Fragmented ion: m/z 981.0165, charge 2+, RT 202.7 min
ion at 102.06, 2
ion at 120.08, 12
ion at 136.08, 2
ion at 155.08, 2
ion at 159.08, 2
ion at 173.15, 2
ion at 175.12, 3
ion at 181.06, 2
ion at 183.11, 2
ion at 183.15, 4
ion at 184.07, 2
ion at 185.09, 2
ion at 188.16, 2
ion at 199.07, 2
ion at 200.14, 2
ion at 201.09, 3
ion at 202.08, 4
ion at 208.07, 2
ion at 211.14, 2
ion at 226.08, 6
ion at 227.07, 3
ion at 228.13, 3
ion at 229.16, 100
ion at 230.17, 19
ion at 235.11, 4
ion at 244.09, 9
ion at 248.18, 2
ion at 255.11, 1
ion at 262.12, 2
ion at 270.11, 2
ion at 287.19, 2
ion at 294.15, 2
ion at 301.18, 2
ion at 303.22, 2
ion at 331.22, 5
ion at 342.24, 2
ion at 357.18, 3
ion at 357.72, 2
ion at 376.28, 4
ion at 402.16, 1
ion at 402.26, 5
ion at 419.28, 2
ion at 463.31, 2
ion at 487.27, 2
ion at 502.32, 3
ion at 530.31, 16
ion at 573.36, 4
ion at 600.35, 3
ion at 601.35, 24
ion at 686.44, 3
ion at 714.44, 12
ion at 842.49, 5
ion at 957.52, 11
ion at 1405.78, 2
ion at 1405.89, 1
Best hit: (+229.16)-TAQAIQDFNSAENLPL
ID confidence: very strong
Error: +4.1 ppm | Share of listed intensity explained: 80% | Bond coverage: 9 of 15 | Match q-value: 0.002 | Measured neutral mass: 1960.018 Da | Residues whose order the peaks leave open: F8-N13, P15-L16
Ions assigned:
y2 229.16
b4 601.35
cleaved tag 230.17
b3 530.31
F immonium 120.08
b5 714.44
b7 957.52
internal QD 244.09
b2 402.26
b1 331.22
b6 842.49
a4 573.36
internal NS 202.08
internal IQD 357.18
a5 686.44
a3 502.32
internal AE 201.09
internal NL 228.13
y2-H2O 211.14
internal SA 159.08
a1 303.22
internal NL-CO 200.14
y3 342.24
internal FN 262.12
E immonium 102.06
internal NS-H2O 184.07
internal NSAE 402.16

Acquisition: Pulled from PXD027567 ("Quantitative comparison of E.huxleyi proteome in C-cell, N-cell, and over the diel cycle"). The sample originates from Emiliania huxleyi. Enzymatic digestion was performed using trypsin. The spectra come from Q Exactive HF, and fragmentation was by HCD.